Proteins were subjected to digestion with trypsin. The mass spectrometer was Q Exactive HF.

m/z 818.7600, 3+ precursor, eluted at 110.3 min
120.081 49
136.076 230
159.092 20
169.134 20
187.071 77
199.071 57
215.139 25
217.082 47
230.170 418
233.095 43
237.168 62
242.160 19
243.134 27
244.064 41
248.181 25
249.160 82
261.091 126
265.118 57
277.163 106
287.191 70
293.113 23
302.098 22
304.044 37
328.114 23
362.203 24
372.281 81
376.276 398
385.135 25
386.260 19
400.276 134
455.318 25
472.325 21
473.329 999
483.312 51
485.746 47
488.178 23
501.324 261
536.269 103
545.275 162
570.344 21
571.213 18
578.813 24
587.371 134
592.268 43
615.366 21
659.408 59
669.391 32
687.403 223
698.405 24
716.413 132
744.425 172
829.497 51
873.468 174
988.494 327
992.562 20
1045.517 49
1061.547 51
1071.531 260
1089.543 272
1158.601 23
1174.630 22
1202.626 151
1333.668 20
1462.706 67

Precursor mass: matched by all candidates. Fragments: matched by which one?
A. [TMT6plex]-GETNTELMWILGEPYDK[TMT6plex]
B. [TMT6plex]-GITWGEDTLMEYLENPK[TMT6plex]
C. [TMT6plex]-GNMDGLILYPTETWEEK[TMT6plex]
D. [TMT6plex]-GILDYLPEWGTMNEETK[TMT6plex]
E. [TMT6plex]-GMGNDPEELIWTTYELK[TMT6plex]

B, i.e. [TMT6plex]-GITWGEDTLMEYLENPK[TMT6plex]. Matched b and y fragment ions: 2 for A, 18 for B, 2 for C, 3 for D and 3 for E.

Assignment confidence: 99%
Peak labels:
473.33  y2
230.17  whole tag
376.28  y1
988.49  b7
1089.54  b8
501.32  b3
1071.53  b8-H2O
136.08  imm Y
687.40  b4
873.47  b6
744.43  b5
1202.63  b9
400.28  b2
587.37  y3
716.41  y4
261.09  ME internal
372.28  a2
187.07  GE internal
287.19  b1
1462.71  b11
237.17  y2^2
659.41  a4
265.12  EY-CO internal
199.07  DT-H2O internal
483.31  b3-H2O
1061.55  a8
829.50  y5
217.08  DT internal
233.10  ME-CO internal
669.39  b4-H2O
243.13  LE internal
215.14  IT internal
455.32  y2-H2O
698.41  y4-H2O
293.11  EY internal
488.18  WGED internal
302.10  GED internal
1174.63  a9
570.34  y3-NH3
159.09  imm W
1333.67  b10
992.56  y6